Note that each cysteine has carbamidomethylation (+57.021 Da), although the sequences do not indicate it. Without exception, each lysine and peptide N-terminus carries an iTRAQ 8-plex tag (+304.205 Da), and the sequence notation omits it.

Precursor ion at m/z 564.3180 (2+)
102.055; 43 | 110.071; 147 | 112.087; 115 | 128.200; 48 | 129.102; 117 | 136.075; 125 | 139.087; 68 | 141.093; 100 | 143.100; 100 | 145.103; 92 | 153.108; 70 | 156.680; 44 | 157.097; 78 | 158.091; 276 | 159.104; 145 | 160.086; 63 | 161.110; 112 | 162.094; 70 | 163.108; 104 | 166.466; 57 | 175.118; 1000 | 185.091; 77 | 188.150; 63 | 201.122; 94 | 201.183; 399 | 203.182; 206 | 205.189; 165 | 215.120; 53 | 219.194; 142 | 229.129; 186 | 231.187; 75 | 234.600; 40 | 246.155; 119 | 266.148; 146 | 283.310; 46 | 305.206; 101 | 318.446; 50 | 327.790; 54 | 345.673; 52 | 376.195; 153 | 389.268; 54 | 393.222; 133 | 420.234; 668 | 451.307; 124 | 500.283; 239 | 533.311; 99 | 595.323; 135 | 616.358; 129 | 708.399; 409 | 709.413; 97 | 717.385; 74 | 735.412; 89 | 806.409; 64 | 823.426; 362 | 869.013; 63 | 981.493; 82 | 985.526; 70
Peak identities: 175.118 (y1 +R) | 246.155 (y2 +A) | 393.222 (y3 +F) | 595.323 (y5 +TT) | 708.399 (y6 +I) | 420.234 (b1 +D) | 735.412 (b4 +ITT) | 158.091 (y1-NH3) | 229.129 (y2-NH3) | 376.195 (y3-NH3) | 616.358 (b3-H2O) | 112.087 (imm R-NH3)
Proposed peptide: DITTFAR
Posterior probability: 98%
Modified residues: only the fixed ones | Elemental formula: C43[13C]7H82N13[15N]O15 | Mass error: -6.6 ppm | Intensity explained: 42% | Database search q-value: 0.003 | Neutral mass: 1126.621 Da | Order not shown by the fragments: none

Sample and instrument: The sample was prepared from Phaeodactylum tricornutum. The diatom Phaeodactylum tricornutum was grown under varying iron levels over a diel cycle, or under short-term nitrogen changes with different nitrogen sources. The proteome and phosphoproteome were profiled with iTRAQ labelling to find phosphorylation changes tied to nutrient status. The sample: material: cells. For digestion, trypsin was used. The mass spectrometer used for acquisition was LTQ Orbitrap Velos.